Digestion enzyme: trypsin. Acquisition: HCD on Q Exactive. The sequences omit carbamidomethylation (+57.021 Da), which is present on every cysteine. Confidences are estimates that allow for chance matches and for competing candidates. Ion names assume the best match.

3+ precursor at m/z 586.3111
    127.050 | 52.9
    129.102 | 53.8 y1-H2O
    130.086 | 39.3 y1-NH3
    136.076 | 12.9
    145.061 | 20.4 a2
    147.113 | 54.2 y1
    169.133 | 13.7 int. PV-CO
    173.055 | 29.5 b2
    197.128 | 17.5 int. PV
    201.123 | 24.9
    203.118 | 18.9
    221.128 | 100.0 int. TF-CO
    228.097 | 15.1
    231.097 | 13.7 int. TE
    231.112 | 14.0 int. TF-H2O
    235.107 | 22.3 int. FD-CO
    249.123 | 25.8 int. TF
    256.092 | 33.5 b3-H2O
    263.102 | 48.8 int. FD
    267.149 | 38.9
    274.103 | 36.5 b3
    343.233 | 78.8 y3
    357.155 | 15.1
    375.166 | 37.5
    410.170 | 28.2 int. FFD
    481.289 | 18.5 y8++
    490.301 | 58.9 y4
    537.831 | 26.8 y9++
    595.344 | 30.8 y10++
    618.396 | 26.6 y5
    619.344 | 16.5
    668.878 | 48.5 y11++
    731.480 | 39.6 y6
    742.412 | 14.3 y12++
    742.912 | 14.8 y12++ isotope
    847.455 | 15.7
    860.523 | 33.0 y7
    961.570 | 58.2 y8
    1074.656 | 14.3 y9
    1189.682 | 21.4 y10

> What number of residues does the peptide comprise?
Its length is 15 residues.

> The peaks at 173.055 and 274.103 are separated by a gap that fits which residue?
Here the gap is 101.048, a match for threonine (T) with its residue mass of 101.048.

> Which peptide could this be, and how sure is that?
{"GDTFFDLTELKFPVK": "99%"}

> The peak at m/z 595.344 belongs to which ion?
That's y10++ at m/z 595.344, in other words the last 10 residues (DLTELKFPVK), charge 2+.

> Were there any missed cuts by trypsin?
After K11; 1 in total.

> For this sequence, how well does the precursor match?
m/z (calc) = 586.3101; error = +1.8 ppm.

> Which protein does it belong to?
DNA sulfur modification protein DndB (Cthe_1151, A3DEK4, Acetivibrio thermocellus), residues 131 to 145.